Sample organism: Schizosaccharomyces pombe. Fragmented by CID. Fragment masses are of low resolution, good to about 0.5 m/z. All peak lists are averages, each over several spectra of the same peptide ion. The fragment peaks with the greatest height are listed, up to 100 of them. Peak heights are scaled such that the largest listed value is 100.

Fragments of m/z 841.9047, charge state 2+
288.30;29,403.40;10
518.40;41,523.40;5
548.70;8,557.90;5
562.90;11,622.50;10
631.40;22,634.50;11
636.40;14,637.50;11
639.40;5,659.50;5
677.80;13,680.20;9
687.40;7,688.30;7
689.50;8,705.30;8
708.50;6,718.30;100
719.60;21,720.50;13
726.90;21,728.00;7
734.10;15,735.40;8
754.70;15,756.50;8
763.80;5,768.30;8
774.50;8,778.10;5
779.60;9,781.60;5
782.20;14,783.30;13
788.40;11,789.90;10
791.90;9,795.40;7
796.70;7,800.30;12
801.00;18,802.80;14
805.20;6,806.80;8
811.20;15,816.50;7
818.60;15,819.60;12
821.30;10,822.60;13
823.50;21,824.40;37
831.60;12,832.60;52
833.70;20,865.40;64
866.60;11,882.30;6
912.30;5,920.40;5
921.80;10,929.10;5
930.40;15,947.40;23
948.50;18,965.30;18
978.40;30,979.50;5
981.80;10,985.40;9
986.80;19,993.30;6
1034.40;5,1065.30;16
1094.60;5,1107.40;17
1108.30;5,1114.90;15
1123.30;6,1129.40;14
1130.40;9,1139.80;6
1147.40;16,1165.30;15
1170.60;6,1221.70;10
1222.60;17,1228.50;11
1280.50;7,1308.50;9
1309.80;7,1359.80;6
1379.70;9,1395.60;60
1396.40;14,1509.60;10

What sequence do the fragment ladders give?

Converting the precursor at m/z 841.9047 (2+) to neutral mass gives 1681.795 Da.

y series read C-terminus first; origin at water plus a proton (19.018):
y2 288.30: +269.28 = perhaps L/I + R (order unknown)
y3 403.40: +115.10 = D
y4 518.40: +115.00 = D
y5 631.40: +113.00 = L/I
y6 718.30: +86.90 = S
y7 865.40: +147.10 = F
y8 978.40: +113.00 = L/I
y9 1107.40: +129.00 = E
y10 1221.70: +114.30 = N
y11 1308.50: +86.80 = S
y12 1395.60: +87.10 = S
Mass difference, last y ion to MH+: 287.20 = perhaps M + R, or T + W (order unknown)

b ladder as read from the N-terminus, with a proton (1.007) as the base:
b 705.30: +704.29 = residues left unassigned
b 965.30: +260.00 = perhaps E + M, or F + L/I, or L/I + M(+15.99), or P + Y (order unknown)
b 1280.50: +315.20 = perhaps E + W (order unknown)
The gap from the last b ion to the whole peptide (MH+, less water) is 384.29, which corresponds to residues left unassigned

So far the sequence reads [gap 287.20]SSNELFSLDD[gap 269.28], with masses in place of the unread parts. Any L could be I.

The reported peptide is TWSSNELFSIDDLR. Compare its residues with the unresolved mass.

287.20: TW, 287.127 by calculation
269.28: LR, 269.185 by calculation
The whole peptide comes to 1681.795 Da, against 1681.795 measured.

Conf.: 99%
Fragment annotation: y2 at 288.30, y3 at 403.40, y4 at 518.40, y5 at 631.40, b6-H2O at 687.40, b6-NH3 at 688.30, b6 at 705.30, y6 at 718.30, b7-H2O at 800.30, precursor-H2O++ at 832.60, y7 at 865.40, y7 iso1 at 866.60, b8-H2O at 947.40, b8 at 965.30, y8 at 978.40, y8 iso1 at 979.50, b9-H2O at 1034.40, y9 at 1107.40, y9 iso1 at 1108.30, b10-H2O at 1147.40, y10 at 1221.70, b11 at 1280.50, y11 at 1308.50, y12 at 1395.60, y12 iso1 at 1396.40